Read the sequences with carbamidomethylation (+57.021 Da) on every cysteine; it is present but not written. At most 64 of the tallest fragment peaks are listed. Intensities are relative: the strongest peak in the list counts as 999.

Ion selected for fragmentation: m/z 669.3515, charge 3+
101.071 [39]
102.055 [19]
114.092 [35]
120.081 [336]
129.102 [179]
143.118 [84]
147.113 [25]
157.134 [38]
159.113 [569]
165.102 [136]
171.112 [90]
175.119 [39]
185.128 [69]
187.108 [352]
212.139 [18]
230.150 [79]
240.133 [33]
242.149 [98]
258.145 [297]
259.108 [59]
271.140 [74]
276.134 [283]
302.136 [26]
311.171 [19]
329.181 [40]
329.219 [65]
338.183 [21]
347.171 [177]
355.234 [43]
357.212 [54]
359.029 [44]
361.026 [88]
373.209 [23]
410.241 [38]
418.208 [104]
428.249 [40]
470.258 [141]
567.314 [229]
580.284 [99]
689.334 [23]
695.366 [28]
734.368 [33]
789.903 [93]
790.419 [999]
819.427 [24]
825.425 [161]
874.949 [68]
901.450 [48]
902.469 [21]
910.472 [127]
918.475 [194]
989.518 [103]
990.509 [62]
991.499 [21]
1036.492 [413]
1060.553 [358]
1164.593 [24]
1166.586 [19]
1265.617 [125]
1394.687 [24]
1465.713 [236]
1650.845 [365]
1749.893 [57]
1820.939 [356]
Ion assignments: y1 at 147.11, y3 at 373.21, y4 at 470.26, y5 at 567.31, y6 at 695.37, y9 at 1036.49, y10 at 1164.59, y11 at 1265.62, y12 at 1394.69, y13 at 1465.71, y14++ at 789.90, y15++ at 825.43, y16++ at 874.95, y17++ at 910.47, b2 at 187.11, b3 at 258.15, b4 at 357.21, b5 at 428.25, y1-H2O at 129.10, y12-NH3++ at 689.33, b3-H2O at 240.13, b5-H2O at 410.24, a2 at 159.11, a3 at 230.15, a4 at 329.22, internal-AVA at 242.15, internal-AET at 302.14, internal-AVAI at 355.23, imm. Q at 101.07, imm. E at 102.06
Suggested sequence: SVAVAIAETKPEDQPPPEK
Certainty: high
PTMs: none
Chemical formula: C88H144N22O31
Calculated monoisotopic mass: 2005.0368 Da
Bond coverage: 14 of 18
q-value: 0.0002
Protein: GH11706p (Dmel\CG14355, Q9VFM5)
Location: 7-25
Species: Drosophila melanogaster
Precursor neutral mass: 2005.033 Da

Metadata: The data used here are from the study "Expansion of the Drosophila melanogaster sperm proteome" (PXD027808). The sample originates from Drosophila melanogaster. The sample: strain: w1118; material: sperm from seminal vesicles; time: 7 days old; medium: cornmeal medium. The peptides come from proteins digested with trypsin. The instrument was Q Exactive.